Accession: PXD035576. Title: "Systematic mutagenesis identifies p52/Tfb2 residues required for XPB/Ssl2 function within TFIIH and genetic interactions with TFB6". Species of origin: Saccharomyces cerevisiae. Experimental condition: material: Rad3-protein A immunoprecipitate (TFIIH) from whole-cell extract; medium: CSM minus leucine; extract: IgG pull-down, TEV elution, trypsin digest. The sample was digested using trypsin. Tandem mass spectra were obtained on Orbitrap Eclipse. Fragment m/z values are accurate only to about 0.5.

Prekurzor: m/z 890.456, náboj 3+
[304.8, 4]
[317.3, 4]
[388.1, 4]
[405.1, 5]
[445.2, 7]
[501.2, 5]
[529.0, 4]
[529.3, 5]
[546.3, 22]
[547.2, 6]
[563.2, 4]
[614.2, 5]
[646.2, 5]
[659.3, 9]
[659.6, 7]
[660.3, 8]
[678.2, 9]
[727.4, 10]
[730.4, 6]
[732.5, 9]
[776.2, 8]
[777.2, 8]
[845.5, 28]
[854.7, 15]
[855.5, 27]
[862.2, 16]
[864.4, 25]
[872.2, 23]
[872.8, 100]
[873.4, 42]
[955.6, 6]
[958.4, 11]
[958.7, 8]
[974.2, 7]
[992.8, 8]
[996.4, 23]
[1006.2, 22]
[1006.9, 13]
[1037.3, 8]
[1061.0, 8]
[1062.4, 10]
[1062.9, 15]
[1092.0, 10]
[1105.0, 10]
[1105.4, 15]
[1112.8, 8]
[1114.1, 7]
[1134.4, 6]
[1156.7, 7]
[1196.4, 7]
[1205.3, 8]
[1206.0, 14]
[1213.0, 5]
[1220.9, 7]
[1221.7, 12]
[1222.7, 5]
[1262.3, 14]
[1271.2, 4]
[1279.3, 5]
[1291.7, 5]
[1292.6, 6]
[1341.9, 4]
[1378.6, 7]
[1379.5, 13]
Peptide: SLNSFEPFDEIVWFIDALTQGLK
Match confidence: near certain
Elemental formula: C126H185N27O37 | Monoisotopic mass: 2668.3425 Da | Matched intensity: 34% | Bond coverage: 15 of 22 | Observed mass: 2668.346 Da | Order taken from the database: S1-S4, P7-D9, E10-I11, Q20-G21
Marked peaks: y_8+ 845.5; y_17++ 996.4; b_17++ 1006.2; y_5+ 546.3; y_10+ 1105.4; b_18++ 1062.9; b_21++ 1206.0; b_22++ 1262.3; y_9+ 958.4; y_6+ 659.3; b_6+ 678.2; b_19++ 1112.8; b_9+ 1037.3; y_18++ 1061.0; y_4+ 445.2; b_12+ 1378.6; y_7+ 730.4; y_19++ 1134.4; y_5+ isotope 547.2; b_11+ 1279.3; y_5-NH3+ 529.3; y_11++ 646.2